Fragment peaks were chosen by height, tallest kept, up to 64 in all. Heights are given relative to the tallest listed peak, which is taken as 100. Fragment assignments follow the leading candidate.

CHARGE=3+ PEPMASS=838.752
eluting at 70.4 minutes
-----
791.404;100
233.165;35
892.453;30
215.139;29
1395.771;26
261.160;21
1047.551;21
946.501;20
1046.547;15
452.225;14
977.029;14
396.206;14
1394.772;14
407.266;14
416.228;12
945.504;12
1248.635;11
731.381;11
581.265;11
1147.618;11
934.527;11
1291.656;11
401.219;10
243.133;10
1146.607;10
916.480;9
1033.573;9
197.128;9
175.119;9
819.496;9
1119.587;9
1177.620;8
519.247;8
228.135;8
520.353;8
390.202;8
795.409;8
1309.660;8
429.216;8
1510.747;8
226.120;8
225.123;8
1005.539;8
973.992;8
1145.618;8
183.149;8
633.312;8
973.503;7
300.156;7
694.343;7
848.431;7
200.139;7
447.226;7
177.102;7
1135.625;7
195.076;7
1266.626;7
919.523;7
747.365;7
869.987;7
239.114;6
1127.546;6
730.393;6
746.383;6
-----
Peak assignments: -
Best hit: not identified

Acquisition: This one is from Maribacter sp. MAR_2009_72. Conditions of this sample: strain: MAR_2009_72 (DSM 29384); material: cells; medium: HaHa_100V with 0.3 g/L casamino acids; treatment: galactose; dose: 2 g/L; time: harvest at OD600 0.25. Peptides were generated by digestion with trypsin. Instrument and fragmentation method: Q Exactive HF, HCD.